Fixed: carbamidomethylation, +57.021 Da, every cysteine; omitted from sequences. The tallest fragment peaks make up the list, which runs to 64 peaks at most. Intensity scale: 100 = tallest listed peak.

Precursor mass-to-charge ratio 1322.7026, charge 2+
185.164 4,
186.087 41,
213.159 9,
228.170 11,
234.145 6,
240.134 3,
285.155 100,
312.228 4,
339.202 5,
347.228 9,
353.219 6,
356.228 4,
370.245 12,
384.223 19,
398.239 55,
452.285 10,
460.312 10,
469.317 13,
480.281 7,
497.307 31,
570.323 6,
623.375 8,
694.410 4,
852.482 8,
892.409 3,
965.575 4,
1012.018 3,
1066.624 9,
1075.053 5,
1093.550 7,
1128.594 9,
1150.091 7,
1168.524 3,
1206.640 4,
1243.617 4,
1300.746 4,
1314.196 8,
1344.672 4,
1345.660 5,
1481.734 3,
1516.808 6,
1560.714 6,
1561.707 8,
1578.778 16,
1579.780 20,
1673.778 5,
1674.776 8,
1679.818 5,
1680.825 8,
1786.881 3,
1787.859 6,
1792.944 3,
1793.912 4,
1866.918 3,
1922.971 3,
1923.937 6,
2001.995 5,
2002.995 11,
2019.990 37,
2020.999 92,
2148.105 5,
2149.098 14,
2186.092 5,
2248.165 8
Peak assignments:
- y(2) +SK, 234.15
- y(3) +L, 347.23
- y(4) +I, 460.31
- y(5) +Y, 623.38
- y(6) +A, 694.41
- y(8) +GT, 852.48
- y(10) +FE, 1128.59
- y(11) +D, 1243.62
- y(12) +T, 1344.67
- y(13) +H, 1481.73
- y(14) +P, 1578.78
- y(15) +T, 1679.82
- y(19), 2019.99
- y(20) +K, 2148.11
- b(2) +GQ, 186.09
- b(3) +V, 285.16
- b(4) +I, 398.24
- b(5) +V, 497.31
- b(10), 965.58
- b(11) +T, 1066.62
- b(13) +PH, 1300.75
- b(15) +TD, 1516.81
- y(19)-H2O, 2002.00
- b(5)-NH3, 480.28
- a(4), 370.25
- p-NH3(2+), 1314.20
- internal-VI-CO, 185.16
- internal-VI, 213.16
- internal-VK, 228.17
- internal-VIV, 312.23
- y(14) 13C, 1579.78
- y(15) 13C, 1680.83
- y(19)-H2O 13C, 2003.00
Match: GQVIVKPGSVTPHTDFEGTAYILSK
Reliability: 99%
PTMs: none | Calculated monoisotopic mass: 2643.3908 Da | Precursor error: -0.1 ppm | Matched intensity: 63% | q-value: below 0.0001 | Source protein: Elongation factor Tu (tuf, A0ACD4B3X4) | Residues: 292-316

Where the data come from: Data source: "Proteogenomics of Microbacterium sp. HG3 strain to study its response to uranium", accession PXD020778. Species: Microbacterium sp. The study examines the proteome of Microbacterium sp. HG3 exposed to 10 µM uranyl nitrate compared with unexposed control cultures. Samples were taken 30 min, 4 h and 24 h after exposure, and spectra were searched against a protein database derived from the strain's complete genome. Sample conditions: strain: HG3. The proteins were cleaved with trypsin. Mass spectrometer used: Q Exactive HF.